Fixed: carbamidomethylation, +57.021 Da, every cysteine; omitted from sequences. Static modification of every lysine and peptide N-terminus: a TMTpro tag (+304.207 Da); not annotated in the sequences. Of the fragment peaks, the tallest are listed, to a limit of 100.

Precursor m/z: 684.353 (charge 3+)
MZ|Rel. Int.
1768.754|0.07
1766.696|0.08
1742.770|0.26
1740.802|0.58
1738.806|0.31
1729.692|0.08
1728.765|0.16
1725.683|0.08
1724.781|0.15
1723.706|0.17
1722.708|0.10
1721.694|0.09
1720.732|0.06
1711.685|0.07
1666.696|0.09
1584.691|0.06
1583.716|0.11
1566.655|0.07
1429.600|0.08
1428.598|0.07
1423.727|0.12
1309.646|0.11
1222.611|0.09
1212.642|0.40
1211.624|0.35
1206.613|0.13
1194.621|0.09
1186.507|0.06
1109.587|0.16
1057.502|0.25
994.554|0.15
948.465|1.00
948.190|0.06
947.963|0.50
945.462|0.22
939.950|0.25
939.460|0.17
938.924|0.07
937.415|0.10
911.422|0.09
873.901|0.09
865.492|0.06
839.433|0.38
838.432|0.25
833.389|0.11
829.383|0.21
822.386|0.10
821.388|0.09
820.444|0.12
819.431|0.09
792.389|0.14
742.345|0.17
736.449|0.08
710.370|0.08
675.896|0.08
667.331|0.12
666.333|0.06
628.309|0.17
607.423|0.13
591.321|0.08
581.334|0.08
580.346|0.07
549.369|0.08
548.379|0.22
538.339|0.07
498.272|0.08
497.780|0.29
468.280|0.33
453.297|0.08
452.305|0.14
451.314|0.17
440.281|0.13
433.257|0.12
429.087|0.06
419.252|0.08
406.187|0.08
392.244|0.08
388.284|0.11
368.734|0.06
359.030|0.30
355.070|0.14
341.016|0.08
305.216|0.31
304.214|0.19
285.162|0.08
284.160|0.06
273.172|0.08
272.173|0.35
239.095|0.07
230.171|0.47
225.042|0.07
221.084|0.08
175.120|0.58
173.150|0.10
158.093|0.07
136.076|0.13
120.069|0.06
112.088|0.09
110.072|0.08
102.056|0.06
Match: YCNSLDEEEKR, probability 99%
Bond coverage: 10 of 10; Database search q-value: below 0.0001; Residues the ladder does not order: none
Assignments:
175.12: y1
607.42: y2
304.21: y2 2+
736.45: y3
368.73: y3 2+
865.49: y4
433.26: y4 2+
994.55: y5
497.78: y5 2+
1109.59: y6
1423.73: y9
792.39: y10 2+
468.28: b1
628.31: b2
742.35: b3
829.38: b4
1057.50: b6
158.09: y1-NH3
440.28: a1
102.06: imm. E
112.09: imm. R-NH3
136.08: imm. Y
305.22: intact tag

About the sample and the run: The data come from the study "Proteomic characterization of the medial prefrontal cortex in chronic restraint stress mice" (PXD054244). Sample source (organism): Mus musculus. Sample details: material: medial prefrontal cortex. The digestion used trypsin. MS instrument: Orbitrap Fusion Lumos.